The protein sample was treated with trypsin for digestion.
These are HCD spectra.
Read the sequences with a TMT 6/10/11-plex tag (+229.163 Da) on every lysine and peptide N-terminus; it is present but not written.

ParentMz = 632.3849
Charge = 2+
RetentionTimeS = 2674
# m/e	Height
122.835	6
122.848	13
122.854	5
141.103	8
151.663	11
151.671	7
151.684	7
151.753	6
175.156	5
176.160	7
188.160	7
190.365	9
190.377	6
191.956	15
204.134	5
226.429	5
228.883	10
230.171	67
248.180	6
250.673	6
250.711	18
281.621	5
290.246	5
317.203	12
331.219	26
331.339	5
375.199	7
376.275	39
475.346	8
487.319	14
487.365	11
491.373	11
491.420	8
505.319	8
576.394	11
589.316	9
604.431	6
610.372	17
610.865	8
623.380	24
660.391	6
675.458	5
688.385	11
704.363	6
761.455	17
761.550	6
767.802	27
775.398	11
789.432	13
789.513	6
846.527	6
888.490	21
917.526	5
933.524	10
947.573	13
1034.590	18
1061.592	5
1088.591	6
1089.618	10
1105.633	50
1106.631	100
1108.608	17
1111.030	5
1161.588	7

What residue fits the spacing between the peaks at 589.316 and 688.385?
Observed 99.069, residue mass 99.068, matched to valine (V).

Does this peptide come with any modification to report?
The answer is no.

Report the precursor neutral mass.
From (m/z − 1.00728) × 2 we get 1262.755 Da.

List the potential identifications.
STGNVTVK
Confidence: very high

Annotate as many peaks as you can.
230.171 cleaved tag; 317.203 b1; 376.275 y1; 475.346 y2; 576.394 y3; 589.316 b4; 623.380 parent-H2O 2+; 660.391 a5; 675.458 y4; 688.385 b5; 789.432 b6; 789.513 y5; 846.527 y6; 947.573 y7

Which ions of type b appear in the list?
b1, b4, b5 and b6.

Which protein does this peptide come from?
Regulatory protein YycH-like domain-containing protein (BWR10_13765, A0AAX0K078), residues 242 to 249; it is shared, with other genes numbering 2.

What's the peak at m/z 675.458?
Ion y4 is the peak at m/z 675.458: the last 4 residues (VTVK), charge 1+.

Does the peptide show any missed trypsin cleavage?
No.